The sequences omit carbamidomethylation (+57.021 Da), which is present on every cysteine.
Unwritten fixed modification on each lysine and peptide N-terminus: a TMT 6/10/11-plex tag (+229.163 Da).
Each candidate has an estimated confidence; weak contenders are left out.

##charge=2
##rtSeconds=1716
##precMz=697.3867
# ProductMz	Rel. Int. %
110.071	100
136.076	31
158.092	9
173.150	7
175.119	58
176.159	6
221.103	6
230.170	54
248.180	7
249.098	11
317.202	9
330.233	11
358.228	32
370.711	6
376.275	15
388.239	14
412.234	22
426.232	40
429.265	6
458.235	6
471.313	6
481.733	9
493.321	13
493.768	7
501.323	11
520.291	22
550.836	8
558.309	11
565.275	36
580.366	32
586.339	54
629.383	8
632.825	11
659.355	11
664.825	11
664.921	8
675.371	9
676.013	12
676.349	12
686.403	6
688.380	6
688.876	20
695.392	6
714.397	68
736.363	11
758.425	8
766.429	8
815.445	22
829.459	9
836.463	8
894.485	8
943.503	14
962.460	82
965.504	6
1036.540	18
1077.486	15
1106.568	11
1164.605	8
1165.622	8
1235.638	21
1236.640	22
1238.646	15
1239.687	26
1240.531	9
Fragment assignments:
175.119  y1
230.170  whole tag
358.228  b1
136.076  imm Y
412.234  b2-NH3
688.876  p-NH3++
1036.540  y9
943.503  b7
330.233  a1
558.309  b3
659.355  b4
1106.568  b8
829.459  b6
158.092  y1-NH3
758.425  b5
836.463  y7
965.504  y8
429.265  b2
688.380  p-H2O++
Possible peptides:
- QAETVANYLR 0.99
Theoretical neutral mass: 1392.7564 Da
Cleavages seen: 9 of 9
From protein: Single-stranded DNA-binding protein (DQK91_13305, A0A6P1ZJ08)
Precursor neutral mass: 1392.759 Da
Residues the ladder does not order: none
Likely also present: QLDQHYDPETDLMTR/3 at m/z 697.67, with b2 471.313, y4 520.291, b3 586.339, b4 714.397, y6 736.363, y8 962.460, y9 1077.486

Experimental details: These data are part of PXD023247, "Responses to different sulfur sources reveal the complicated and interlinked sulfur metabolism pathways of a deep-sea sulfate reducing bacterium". Organism: Oceanidesulfovibrio marinus. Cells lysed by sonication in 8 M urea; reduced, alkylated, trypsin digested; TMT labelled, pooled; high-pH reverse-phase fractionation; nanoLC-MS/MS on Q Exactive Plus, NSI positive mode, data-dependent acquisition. The sample: run type: fraction series; strain: CS1; material: cells. The proteins were cleaved with trypsin. The peptide ions were fragmented by HCD; the mass spectrometer was Q Exactive Plus.